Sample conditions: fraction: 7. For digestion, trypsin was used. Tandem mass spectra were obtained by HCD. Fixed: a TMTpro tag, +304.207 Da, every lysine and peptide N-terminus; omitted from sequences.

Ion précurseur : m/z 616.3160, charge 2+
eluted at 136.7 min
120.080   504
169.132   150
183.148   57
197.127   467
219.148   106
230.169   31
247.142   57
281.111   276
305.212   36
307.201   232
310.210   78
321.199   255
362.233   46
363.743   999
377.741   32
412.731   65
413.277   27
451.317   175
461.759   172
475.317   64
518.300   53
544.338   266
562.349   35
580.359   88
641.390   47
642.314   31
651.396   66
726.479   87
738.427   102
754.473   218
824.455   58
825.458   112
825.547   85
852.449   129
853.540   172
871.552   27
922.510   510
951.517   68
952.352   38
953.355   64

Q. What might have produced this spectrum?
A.
1. GIS[Phospho]PIVFD - 99%

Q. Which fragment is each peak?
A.
281.111  y2
362.233  b1
475.317  b2
642.314  b3
852.449  b5
951.517  b6
544.338  b3-H3PO4
641.390  b4-H3PO4
754.473  b5-H3PO4
853.540  b6-H3PO4
824.455  a5
310.210  internal PIV
120.080  immonium F
305.212  intact tag

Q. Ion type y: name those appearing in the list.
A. y2.